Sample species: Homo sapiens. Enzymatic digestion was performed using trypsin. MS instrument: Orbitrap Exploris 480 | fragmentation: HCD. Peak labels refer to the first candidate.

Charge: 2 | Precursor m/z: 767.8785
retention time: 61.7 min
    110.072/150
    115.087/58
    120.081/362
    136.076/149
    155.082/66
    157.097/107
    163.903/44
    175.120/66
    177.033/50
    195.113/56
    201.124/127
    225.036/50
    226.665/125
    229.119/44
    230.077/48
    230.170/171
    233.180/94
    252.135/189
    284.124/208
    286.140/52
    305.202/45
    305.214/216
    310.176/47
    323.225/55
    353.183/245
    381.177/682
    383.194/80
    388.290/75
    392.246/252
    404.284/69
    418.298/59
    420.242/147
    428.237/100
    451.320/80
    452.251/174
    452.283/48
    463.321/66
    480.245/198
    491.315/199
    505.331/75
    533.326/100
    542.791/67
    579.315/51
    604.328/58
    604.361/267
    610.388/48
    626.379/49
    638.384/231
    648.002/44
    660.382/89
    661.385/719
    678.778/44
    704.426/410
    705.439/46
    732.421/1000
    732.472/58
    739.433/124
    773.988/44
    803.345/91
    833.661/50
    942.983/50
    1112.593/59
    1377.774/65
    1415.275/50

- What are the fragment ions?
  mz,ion
225.04,y2
252.14,internal PPG
284.12,internal PGE
286.14,internal GEV
305.21,tag ion
381.18,internal PPGE
383.19,internal PGEV
392.25,a1
420.24,b1
480.25,internal PPGEV
505.33,a2
533.33,b2
579.32,internal PPGEVV
604.36,b3
661.39,b4
704.43,a5
732.42,b5
803.35,y8
1112.59,b9

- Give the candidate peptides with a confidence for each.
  {"(+304.21)-DLAGAPPGEVVGC(+45.99)": "high, 99%"}

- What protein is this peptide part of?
  Plakophilin-3 (PKP3, Q9Y446), residues 557 to 569.

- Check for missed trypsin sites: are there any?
  There are none.

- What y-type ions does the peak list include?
  y2 and y8.